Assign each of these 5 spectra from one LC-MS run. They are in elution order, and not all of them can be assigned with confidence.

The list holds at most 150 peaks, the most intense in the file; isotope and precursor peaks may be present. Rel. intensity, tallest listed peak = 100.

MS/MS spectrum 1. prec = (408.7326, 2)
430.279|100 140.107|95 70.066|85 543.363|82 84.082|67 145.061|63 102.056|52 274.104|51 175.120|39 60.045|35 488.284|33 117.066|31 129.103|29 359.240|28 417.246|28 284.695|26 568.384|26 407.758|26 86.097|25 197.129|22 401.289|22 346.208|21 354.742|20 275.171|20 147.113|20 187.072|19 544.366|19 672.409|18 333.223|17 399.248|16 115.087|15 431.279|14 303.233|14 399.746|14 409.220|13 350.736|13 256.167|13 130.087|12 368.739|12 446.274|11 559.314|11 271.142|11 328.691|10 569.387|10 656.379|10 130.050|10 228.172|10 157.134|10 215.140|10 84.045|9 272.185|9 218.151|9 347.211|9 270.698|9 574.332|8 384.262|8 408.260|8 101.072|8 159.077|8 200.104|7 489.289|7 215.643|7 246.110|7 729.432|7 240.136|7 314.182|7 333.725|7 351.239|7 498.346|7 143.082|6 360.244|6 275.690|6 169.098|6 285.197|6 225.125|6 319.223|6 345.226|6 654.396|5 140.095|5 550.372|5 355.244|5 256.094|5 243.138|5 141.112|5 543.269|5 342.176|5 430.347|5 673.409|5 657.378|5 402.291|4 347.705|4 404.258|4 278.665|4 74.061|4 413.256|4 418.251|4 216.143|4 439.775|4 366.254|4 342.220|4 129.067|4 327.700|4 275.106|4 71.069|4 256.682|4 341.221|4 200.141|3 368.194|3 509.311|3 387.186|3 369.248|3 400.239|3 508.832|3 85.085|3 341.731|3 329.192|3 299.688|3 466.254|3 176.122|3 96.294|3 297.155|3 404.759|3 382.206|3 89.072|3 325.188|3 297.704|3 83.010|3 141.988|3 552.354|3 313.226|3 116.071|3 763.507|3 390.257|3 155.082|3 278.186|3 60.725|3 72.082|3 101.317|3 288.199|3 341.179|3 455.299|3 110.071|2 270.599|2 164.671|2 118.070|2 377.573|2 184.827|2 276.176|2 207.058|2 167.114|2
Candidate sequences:
1. SGELAK[Propionyl]R, 90%
Modified residues: propionylation on K6; Theoretical neutral mass: 815.4501 Da; Precursor error: +0.6 ppm; Intensity explained: 35%; Bonds covered: 6 of 6; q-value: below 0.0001
Annotated peaks: 60.045 -> a(1) | 84.045 -> immonium E-H2O | 86.097 -> immonium L/I | 102.056 -> immonium E | 117.066 -> a(2) | 118.070 -> a(2)+i | 145.061 -> b(2) | 175.120 -> y(1) | 176.122 -> y(1)+i | 246.110 -> a(3) | 256.094 -> b(3)-H2O | 272.185 -> y(4)²⁺ | 274.104 -> b(3) | 275.106 -> b(3)+i | 327.700 -> y(5)-H2O²⁺ | 359.240 -> y(2) | 360.244 -> y(2)+i | 369.248 -> internal-LAK[Propionyl] | 387.186 -> b(4) | 413.256 -> y(3)-NH3 | 430.279 -> y(3) | 431.279 -> y(3)+i | 543.363 -> y(4) | 544.366 -> y(4)+i | 654.396 -> y(5)-H2O | 672.409 -> y(5) | 673.409 -> y(5)+i | 729.432 -> y(6)

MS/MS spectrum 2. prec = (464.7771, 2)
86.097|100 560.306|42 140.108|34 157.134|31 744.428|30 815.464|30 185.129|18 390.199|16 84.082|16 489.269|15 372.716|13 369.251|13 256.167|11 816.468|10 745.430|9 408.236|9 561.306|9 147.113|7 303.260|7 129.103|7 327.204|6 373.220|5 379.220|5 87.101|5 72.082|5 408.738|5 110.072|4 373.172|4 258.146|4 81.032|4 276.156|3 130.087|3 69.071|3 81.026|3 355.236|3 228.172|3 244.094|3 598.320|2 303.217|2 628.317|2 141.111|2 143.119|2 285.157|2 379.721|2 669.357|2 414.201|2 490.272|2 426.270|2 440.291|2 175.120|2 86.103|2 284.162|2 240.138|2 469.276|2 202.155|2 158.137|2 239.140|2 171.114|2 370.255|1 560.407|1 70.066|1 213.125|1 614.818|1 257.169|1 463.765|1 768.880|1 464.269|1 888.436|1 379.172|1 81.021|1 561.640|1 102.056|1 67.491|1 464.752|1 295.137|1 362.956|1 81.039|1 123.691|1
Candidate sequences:
1. IAK[Propionyl]AVNEK, 90%
Modified residues: propionylation on K3; Theoretical neutral mass: 927.5389 Da; Precursor error: +0.8 ppm; Intensity explained: 81%; Bonds covered: 7 of 7; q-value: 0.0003
Annotated peaks: 72.082 -> immonium V | 84.082 -> immonium K-NH3 | 86.097 -> immonium L/I | 87.101 -> immonium L/I+i | 102.056 -> immonium E | 129.103 -> y(1)-H2O | 130.087 -> y(1)-NH3 | 143.119 -> internal-AV-CO | 147.113 -> y(1) | 157.134 -> a(2) | 158.137 -> a(2)+i | 171.114 -> internal-AV | 185.129 -> b(2) | 228.172 -> internal-AK[Propionyl]-CO | 244.094 -> internal-NE | 256.167 -> internal-AK[Propionyl] | 257.169 -> internal-AK[Propionyl]+i | 258.146 -> y(2)-H2O | 276.156 -> y(2) | 285.157 -> internal-AVN | 327.204 -> b(6)²⁺ | 355.236 -> internal-K[Propionyl]AV | 369.251 -> b(3) | 370.255 -> b(3)+i | 372.716 -> y(6)²⁺ | 373.172 -> y(3)-NH3 | 373.220 -> y(6)²⁺+i | 390.199 -> y(3) | 408.236 -> y(7)²⁺ | 408.738 -> y(7)²⁺+i | 414.201 -> internal-AVNE | 426.270 -> internal-AK[Propionyl]AV | 440.291 -> b(4) | 469.276 -> internal-K[Propionyl]AVN | 489.269 -> y(4) | 490.272 -> y(4)+i | 560.306 -> y(5) | 561.306 -> y(5)+i | 744.428 -> y(6) | 745.430 -> y(6)+i | 815.464 -> y(7) | 816.468 -> y(7)+i

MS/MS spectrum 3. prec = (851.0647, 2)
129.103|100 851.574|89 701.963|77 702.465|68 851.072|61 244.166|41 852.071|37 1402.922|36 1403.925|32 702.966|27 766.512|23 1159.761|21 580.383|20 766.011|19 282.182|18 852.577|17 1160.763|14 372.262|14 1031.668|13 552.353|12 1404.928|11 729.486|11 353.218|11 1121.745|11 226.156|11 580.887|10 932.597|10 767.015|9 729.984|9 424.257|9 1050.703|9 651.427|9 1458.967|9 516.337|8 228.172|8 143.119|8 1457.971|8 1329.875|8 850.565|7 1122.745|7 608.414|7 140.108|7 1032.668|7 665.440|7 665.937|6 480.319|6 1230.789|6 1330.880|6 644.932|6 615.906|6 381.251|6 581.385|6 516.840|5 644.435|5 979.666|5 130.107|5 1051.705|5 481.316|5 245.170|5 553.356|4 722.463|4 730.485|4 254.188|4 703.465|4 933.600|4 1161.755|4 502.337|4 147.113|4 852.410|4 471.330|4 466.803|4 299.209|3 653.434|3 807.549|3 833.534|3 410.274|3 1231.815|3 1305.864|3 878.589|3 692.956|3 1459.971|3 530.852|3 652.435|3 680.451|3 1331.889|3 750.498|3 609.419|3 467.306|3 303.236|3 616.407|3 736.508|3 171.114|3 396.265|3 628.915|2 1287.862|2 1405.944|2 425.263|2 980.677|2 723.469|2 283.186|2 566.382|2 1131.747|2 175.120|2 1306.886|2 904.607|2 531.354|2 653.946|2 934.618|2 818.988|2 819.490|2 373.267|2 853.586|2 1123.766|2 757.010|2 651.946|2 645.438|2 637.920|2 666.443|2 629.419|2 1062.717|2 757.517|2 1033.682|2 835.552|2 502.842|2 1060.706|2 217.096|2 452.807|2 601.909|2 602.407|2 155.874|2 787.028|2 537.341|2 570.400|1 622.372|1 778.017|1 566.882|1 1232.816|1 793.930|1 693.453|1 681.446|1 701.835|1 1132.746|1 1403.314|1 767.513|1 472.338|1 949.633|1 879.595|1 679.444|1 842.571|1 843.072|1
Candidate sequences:
1. AVKPK[Propionyl]AAKPK[Propionyl]VVKPK, 85%
Modified residues: propionylation on K5 and propionylation on K10; Theoretical neutral mass: 1700.1076 Da; Precursor error: +4.2 ppm; Intensity explained: 64%; Bonds covered: 11 of 14
Annotated peaks: 129.103 -> y(1)-H2O | 130.107 -> y(1)-H2O+i | 143.119 -> a(2) | 147.113 -> y(1) | 171.114 -> b(2) | 226.156 -> y(2)-H2O | 228.172 -> internal-VK | 244.166 -> y(2) | 245.170 -> y(2)+i | 282.182 -> b(3)-NH3 | 283.186 -> b(3)-NH3+i | 299.209 -> b(3) | 353.218 -> b(7)-NH3²⁺ | 372.262 -> y(3) | 373.267 -> y(3)+i | 381.251 -> internal-PK[Propionyl]V | 396.265 -> b(4) | 424.257 -> internal-PK[Propionyl]AA | 425.263 -> internal-PK[Propionyl]AA+i | 471.330 -> y(4) | 472.338 -> y(4)+i | 480.319 -> internal-PK[Propionyl]VV | 481.316 -> internal-KPK[Propionyl]A | 552.353 -> internal-PK[Propionyl]AAK | 553.356 -> internal-PK[Propionyl]AAK+i | 570.400 -> y(5) | 580.383 -> b(5) | 581.385 -> b(5)+i | 608.414 -> internal-PK[Propionyl]VVK | 609.419 -> internal-PK[Propionyl]VVK+i | 615.906 -> b(11)²⁺ | 616.407 -> b(11)²⁺+i | 644.932 -> y(11)-NH3²⁺ | 645.438 -> y(11)-NH3²⁺+i | 651.427 -> b(6) | 652.435 -> b(6)+i | 653.434 -> y(11)²⁺ | 665.440 -> b(12)²⁺ | 665.937 -> b(12)²⁺+i | 666.443 -> b(12)²⁺+2i | 701.963 -> y(12)²⁺ | 702.465 -> y(12)²⁺+i | 702.966 -> y(12)²⁺+2i | 703.465 -> y(12)²⁺+3i | 722.463 -> b(7) | 723.469 -> b(7)+i | 729.486 -> b(13)²⁺ | 729.984 -> b(13)²⁺+i | 730.485 -> b(13)²⁺+2i | 766.011 -> y(13)²⁺ | 766.512 -> y(13)²⁺+i | 767.015 -> y(13)²⁺+2i | 767.513 -> y(13)²⁺+3i | 778.017 -> b(14)²⁺ | 833.534 -> b(8)-NH3 | 979.666 -> y(8) | 980.677 -> y(8)+i | 1050.703 -> y(9) | 1051.705 -> y(9)+i | 1121.745 -> y(10) | 1122.745 -> y(10)+i | 1131.747 -> b(10) | 1132.746 -> b(10)+i | 1230.789 -> b(11) | 1305.864 -> y(11) | 1329.875 -> b(12) | 1330.880 -> b(12)+i | 1331.889 -> b(12)+2i | 1402.922 -> y(12) | 1403.925 -> y(12)+i | 1404.928 -> y(12)+2i | 1457.971 -> b(13) | 1458.967 -> b(13)+i | 1459.971 -> b(13)+2i

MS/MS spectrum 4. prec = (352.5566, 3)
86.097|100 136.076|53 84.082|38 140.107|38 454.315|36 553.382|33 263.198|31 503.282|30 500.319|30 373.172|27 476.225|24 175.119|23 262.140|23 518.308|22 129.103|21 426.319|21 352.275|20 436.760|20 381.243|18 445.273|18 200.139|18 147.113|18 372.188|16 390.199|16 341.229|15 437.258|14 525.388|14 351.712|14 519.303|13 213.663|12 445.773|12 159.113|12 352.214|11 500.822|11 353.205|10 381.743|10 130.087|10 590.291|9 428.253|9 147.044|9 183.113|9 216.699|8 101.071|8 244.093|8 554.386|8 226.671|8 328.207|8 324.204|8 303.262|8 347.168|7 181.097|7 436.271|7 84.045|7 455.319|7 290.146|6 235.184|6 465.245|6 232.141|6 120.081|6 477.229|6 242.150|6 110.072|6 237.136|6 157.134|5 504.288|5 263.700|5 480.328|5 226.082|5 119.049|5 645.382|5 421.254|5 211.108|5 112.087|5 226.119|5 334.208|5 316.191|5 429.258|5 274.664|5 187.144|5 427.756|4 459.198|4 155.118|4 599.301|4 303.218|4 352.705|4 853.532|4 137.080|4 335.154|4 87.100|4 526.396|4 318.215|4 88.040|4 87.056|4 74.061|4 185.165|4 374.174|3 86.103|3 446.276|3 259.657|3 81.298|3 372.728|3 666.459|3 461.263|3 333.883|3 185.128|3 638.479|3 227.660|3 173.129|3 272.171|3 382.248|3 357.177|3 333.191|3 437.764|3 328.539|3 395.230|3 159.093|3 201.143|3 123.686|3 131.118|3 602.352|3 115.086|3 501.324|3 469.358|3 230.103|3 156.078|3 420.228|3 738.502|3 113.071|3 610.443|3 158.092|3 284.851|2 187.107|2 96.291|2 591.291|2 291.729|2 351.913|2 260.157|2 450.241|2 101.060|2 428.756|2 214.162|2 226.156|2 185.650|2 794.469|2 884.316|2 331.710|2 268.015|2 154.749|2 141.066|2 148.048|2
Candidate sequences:
1. K[Propionyl]RLVIQDK, 80%
2. [Propionyl]-KRLVIQDK, 5%
Annotated peaks for the leading candidate: 74.061 -> y(1)²⁺ | 84.045 -> immonium Q-NH3 | 84.082 -> immonium K-NH3 | 86.097 -> immonium L/I | 87.100 -> immonium L/I+i | 88.040 -> immonium D | 101.071 -> immonium Q | 112.087 -> immonium R-NH3 | 129.103 -> y(1)-H2O | 130.087 -> y(1)-NH3 | 147.113 -> y(1) | 157.134 -> a(1) | 227.660 -> b(3)²⁺ | 262.140 -> y(2) | 324.204 -> b(2)-NH3 | 341.229 -> b(2) | 357.177 -> internal-IQD | 372.188 -> y(3)-H2O | 373.172 -> y(3)-NH3 | 374.174 -> y(3)-NH3+i | 390.199 -> y(3) | 426.319 -> a(3) | 427.756 -> y(7)-NH3²⁺ | 436.271 -> y(7)²⁺ | 454.315 -> b(3) | 455.319 -> b(3)+i | 503.282 -> y(4) | 504.288 -> y(4)+i | 525.388 -> a(4) | 526.396 -> a(4)+i | 553.382 -> b(4) | 554.386 -> b(4)+i | 602.352 -> y(5) | 666.459 -> b(5) | 853.532 -> y(7)-H2O

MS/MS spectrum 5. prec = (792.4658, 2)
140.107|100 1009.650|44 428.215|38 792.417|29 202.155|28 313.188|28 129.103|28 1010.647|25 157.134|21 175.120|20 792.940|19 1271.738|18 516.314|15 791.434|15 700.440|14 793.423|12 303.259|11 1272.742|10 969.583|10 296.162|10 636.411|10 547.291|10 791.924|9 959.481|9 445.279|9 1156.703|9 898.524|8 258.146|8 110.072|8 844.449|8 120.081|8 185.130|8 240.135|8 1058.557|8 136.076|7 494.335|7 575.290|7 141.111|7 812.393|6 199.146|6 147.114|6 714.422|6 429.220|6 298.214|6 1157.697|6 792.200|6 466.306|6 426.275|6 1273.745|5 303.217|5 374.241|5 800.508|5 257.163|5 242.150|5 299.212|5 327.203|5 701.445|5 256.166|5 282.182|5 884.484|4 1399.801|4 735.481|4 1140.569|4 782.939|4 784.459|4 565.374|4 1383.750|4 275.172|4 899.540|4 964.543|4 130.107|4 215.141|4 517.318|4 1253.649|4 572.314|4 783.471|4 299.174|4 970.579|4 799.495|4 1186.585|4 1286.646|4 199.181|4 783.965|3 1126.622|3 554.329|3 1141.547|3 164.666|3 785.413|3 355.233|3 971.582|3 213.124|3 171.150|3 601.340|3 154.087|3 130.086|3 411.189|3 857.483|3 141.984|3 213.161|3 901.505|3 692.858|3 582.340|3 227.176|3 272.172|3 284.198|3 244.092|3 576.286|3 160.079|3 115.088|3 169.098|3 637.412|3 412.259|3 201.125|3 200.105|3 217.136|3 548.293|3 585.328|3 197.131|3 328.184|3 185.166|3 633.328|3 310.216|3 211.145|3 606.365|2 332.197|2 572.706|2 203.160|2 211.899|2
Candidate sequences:
1. K[Propionyl]QDFPLVK[Propionyl]AAVQK, 90%
Modified residues: propionylation on K1 and propionylation on K8; Theoretical neutral mass: 1582.9083 Da; Precursor error: +5.5 ppm; Intensity explained: 44%; Bonds covered: 11 of 12; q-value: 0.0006
Annotated peaks: 120.081 -> immonium F | 129.103 -> y(1)-H2O | 130.086 -> y(1)-NH3 | 130.107 -> y(1)-H2O+i | 147.114 -> y(1) | 157.134 -> a(1) | 242.150 -> internal-AAV | 257.163 -> y(2)-H2O | 258.146 -> y(2)-NH3 | 275.172 -> y(2) | 296.162 -> b(2)-NH3 | 299.174 -> internal-AVQ | 310.216 -> internal-PLV | 313.188 -> b(2) | 327.203 -> internal-K[Propionyl]AA | 355.233 -> internal-VK[Propionyl]A | 374.241 -> y(3) | 411.189 -> b(3)-NH3 | 426.275 -> internal-VK[Propionyl]AA | 428.215 -> b(3) | 429.220 -> b(3)+i | 445.279 -> y(4) | 494.335 -> internal-PLVK[Propionyl] | 516.314 -> y(5) | 517.318 -> y(5)+i | 547.291 -> a(4) | 548.293 -> a(4)+i | 565.374 -> internal-PLVK[Propionyl]A | 575.290 -> b(4) | 636.411 -> internal-PLVK[Propionyl]AA | 637.412 -> internal-PLVK[Propionyl]AA+i | 700.440 -> y(6) | 701.445 -> y(6)+i | 783.471 -> p-H2O²⁺ | 785.413 -> b(6) | 799.495 -> y(7) | 884.484 -> b(7) | 1009.650 -> y(9) | 1010.647 -> y(9)+i | 1156.703 -> y(10) | 1157.697 -> y(10)+i | 1271.738 -> y(11) | 1272.742 -> y(11)+i | 1273.745 -> y(11)+2i | 1399.801 -> y(12)

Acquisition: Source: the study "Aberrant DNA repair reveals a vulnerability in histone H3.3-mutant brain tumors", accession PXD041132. Source species: Homo sapiens. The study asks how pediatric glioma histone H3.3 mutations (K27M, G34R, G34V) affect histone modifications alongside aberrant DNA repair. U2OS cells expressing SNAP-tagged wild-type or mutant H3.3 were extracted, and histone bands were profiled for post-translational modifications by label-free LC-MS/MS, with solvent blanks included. Experimental condition: strain: U2OS; material: cells (histone gel bands from total extract). Proteins were proteolysed with trypsin. Instrument = Q Exactive HF; fragmentation = HCD.